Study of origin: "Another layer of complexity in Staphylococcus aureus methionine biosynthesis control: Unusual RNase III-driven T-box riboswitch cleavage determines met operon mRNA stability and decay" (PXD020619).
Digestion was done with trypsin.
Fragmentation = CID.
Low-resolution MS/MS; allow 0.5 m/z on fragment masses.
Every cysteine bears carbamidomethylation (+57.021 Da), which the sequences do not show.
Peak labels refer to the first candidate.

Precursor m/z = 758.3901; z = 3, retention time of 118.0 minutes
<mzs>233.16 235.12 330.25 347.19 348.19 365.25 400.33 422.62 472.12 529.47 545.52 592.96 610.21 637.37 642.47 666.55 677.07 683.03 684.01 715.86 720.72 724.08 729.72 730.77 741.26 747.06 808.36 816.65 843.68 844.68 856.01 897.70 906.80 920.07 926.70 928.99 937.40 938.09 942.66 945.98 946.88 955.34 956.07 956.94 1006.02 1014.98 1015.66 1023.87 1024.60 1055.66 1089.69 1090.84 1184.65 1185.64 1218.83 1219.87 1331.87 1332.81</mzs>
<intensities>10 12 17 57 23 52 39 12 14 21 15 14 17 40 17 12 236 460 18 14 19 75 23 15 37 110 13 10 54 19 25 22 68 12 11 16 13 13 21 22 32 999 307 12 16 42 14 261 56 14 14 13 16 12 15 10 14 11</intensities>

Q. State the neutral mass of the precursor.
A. In daltons, 2272.148, from (m/z − 1.00728) × 3.

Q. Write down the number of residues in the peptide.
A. Peptide length = 19 residues.

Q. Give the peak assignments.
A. y3 +KPR = 400.33 | y4 +E = 529.47 | y6 +SL = 729.72 | y7 +N = 843.68 | y8 +V = 942.66 | y14^2 = 856.01 | y15^2 +T = 906.80 | y16^2 +P = 955.34 | y16^3 = 637.37 | y17^2 +H = 1023.87 | y17^3 = 683.03 | b3 +NIH = 365.25 | y15-H2O^2 = 897.70 | y17-H2O^3 = 677.07 | b3-H2O = 347.19 | y7 iso1 = 844.68

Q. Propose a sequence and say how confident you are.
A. NIHPTYSLEEFVNSLEKPR, 99%

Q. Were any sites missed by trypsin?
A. No.

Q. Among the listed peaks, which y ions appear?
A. y3, y4, y6, y7, y8, y14, y15, y16 and y17.

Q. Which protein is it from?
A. 6-phosphogluconate dehydrogenase, decarboxylating (gnd, Q931R3), residues 49 to 67.

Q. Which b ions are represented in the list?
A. b3.